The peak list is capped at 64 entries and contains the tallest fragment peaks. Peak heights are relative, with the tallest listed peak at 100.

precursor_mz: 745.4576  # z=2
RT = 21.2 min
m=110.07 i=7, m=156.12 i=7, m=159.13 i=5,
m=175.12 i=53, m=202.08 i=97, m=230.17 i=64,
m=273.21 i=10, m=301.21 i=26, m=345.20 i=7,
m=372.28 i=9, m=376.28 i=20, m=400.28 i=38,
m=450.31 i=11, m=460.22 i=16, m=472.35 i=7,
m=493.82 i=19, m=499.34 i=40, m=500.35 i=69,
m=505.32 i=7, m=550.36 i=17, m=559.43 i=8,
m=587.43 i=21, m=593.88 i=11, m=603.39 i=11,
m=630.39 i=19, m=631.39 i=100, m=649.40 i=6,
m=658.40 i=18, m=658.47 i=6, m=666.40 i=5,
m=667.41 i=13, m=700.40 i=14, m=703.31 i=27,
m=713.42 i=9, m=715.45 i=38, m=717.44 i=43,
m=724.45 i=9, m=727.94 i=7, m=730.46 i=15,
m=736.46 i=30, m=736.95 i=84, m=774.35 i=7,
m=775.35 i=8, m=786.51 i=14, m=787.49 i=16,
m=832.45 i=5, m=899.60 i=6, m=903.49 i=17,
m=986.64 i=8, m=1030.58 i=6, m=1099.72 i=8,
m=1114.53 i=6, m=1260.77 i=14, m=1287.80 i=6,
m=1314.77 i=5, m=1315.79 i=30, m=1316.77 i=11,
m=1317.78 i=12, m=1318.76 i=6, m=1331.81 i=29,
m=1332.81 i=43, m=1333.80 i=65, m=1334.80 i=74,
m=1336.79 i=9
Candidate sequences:
* [TMT6plex]-K[TMT6plex]AQLSLSER 99%
Mods: a TMT 6/10/11-plex tag on the N-terminus and a TMT 6/10/11-plex tag on K1
Chemical formula: C59[13C]8H118N16[15N]2O19
Share of listed intensity explained: 31%
Measured neutral mass: 1488.901 Da
Annotation: {"175.12": "y1", "230.17": "cleaved tag", "450.31": "b4++", "493.82": "b5++", "550.36": "b6++", "559.43": "a1", "587.43": "b1", "593.88": "b7++", "649.40": "b8-H2O++", "658.40": "b8++", "658.47": "b2", "736.46": "p-H2O++", "736.95": "p-NH3++", "786.51": "b3", "832.45": "y7", "899.60": "b4", "903.49": "y8", "986.64": "b5", "1099.72": "b6", "1287.80": "a8", "1315.79": "b8"}

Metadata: Species: Chryseobacterium sp. P567. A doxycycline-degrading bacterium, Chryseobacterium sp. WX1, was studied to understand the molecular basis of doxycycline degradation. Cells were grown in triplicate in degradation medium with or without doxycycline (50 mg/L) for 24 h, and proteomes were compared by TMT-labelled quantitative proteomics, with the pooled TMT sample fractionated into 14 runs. The sample: strain: WX1; material: cells; time: 24 h; medium: doxycycline degradation medium. Proteins were subjected to digestion with trypsin. Data were collected with HCD fragmentation on Orbitrap Exploris 480.